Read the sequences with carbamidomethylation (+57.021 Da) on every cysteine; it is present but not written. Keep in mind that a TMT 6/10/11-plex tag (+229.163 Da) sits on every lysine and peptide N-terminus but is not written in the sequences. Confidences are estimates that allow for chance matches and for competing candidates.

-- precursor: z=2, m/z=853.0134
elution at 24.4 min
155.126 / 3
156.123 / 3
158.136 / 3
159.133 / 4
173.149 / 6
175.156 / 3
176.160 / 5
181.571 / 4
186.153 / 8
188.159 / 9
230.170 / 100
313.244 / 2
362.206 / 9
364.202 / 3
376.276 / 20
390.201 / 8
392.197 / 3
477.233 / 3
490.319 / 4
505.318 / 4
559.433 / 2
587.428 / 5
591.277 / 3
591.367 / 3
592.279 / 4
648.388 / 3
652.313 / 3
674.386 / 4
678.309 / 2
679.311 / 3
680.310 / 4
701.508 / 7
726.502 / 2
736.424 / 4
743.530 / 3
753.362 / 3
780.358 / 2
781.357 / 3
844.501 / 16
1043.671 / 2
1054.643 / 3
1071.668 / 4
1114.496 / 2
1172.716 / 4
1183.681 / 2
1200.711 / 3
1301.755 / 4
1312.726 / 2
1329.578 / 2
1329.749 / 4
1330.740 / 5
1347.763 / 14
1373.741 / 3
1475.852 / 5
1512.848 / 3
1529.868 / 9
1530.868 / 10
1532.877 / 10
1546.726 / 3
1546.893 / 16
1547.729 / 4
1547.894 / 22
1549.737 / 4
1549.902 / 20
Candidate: KRQAEEEK, 99%
Mods: only the fixed ones | Chemical formula: C65[13C]12H132N17[15N]3O22 | Theoretical neutral mass: 1704.0139 Da | Precursor mass error: -1.0 ppm | Source protein: Ubiquitin carboxyl-terminal hydrolase 5 (Usp5, P56399) | Protein positions: 509-516 | Taxon: Mus musculus | Measured neutral mass: 1704.012 Da | Order taken from the database: Q3-E5
Peak annotations: intact tag at 230.170, y1 at 376.276, p-17^2 at 844.501, b1 at 587.428, a7 at 1301.755, b7 at 1329.749, a6 at 1172.716, b5 at 1071.668, y2 at 505.318, b5-17 at 1054.643, b2 at 743.530, b6 at 1200.711, a1 at 559.433, b2-17 at 726.502, b7-17 at 1312.726, a5 at 1043.671, b6-17 at 1183.681
Likely interfering peptide: CSNSTSTSGTNK [z=2] - b2 at 477.233, y2 at 490.319, b3 at 591.277, y3 at 591.367, y4 at 648.388, b4 at 678.309

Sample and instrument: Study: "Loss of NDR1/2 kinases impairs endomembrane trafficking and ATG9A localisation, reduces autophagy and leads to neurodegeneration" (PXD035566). This sample is of Mus musculus origin. Hippocampus lysis, trypsin digestion, TMT 10-plex labelling, pooling, C18 cleanup, sequential TiO2/Fe-NTA phosphoenrichment (flow-through for total proteome), high-pH reversed-phase fractionation; DDA on Orbitrap Eclipse with HCD MS2 or SPS MS3. Sample conditions: strain: C57BL/6J background; material: hippocampus; time: postnatal day 20; extract: total proteome (phospho-enrichment flow-through), high-pH reversed-phase fraction; tmt mix: 5 control and 5 Ndr1/2 double knockout hippocampi; fraction: high-pH fraction 4. Peptides were produced with trypsin as the protease. Run on Orbitrap Eclipse, fragmented with HCD.